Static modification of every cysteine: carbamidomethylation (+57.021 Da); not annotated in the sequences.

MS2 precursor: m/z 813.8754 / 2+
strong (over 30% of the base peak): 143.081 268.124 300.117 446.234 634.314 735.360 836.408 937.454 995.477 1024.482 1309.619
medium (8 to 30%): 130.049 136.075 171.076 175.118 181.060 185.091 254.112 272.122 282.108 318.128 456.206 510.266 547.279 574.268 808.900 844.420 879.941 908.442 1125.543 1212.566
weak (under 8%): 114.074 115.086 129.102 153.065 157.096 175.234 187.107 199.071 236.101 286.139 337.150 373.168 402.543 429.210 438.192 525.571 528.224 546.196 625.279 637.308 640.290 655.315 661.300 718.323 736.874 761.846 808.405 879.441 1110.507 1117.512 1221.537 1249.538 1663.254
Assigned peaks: y1 +R 175.118 | y4 +PSS 446.234 | y5 +T 547.279 | y6 +S 634.314 | y7 +T 735.360 | y8 +T 836.408 | y9 +T 937.454 | y10 +S 1024.482 | y11 +T 1125.543 | y12 +S 1212.566 | y13 +P 1309.619 | y13++ 655.315 | b1 +[+42.0106]-S 130.049 | b3 +ST 318.128 | y4-NH3 429.210 | b2-H2O 199.071 | b3-H2O 300.117 | int. PS-CO 157.096 | int. PS 185.091 | int. PSS-H2O 254.112 | int. PSS 272.122 | int. STP 286.139 | int. STPS 373.168
Candidate peptides: {"[+42.0106]-SSTPSTSTTTSTPSSR": 0.99}
Modifications: acetylation on the N-terminus
Precursor error: -1.1 ppm
Matched intensity: 57%
Bonds covered: 12 of 15
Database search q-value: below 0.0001
Source protein: Transmembrane protein (PTTT1_LOCUS16730, A0A8J9X2F0)
Location: 2-17
Species: Phaeodactylum tricornutum
Neutral mass: 1625.736 Da
Residues whose order the peaks leave open: S2-T3, P13-S15

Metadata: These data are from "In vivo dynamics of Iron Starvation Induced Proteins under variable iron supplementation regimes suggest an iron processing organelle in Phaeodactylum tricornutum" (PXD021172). The origin of the sample is Phaeodactylum tricornutum. Experimental condition: material: cells. Proteins were digested with trypsin. Instrument used: Q Exactive Plus.